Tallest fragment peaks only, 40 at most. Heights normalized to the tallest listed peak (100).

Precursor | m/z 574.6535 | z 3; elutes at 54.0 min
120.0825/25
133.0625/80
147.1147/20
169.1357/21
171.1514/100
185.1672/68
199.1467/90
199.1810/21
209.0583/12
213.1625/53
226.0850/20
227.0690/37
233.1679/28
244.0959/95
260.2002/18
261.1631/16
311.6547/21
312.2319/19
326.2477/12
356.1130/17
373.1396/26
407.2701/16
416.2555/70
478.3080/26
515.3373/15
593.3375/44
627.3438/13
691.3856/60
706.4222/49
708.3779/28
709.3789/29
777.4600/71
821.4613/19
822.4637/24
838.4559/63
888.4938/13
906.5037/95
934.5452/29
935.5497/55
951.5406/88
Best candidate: PVSSHNIEETLLNLR 45%; alternatively none of these 55%
Identified fragments: 169.1357 a2 | 311.6547 b6^2+ | 515.3373 y4

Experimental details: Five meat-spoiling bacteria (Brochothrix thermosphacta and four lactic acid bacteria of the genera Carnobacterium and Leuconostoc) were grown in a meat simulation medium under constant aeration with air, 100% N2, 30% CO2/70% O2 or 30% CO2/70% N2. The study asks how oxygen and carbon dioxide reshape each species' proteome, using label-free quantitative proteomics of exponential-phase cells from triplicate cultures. Sample conditions: material: bacterial cells; medium: meat simulation medium; time: exponential growth phase. Protease: trypsin. Instrument used: Q Exactive HF-X. Fragmentation used: HCD.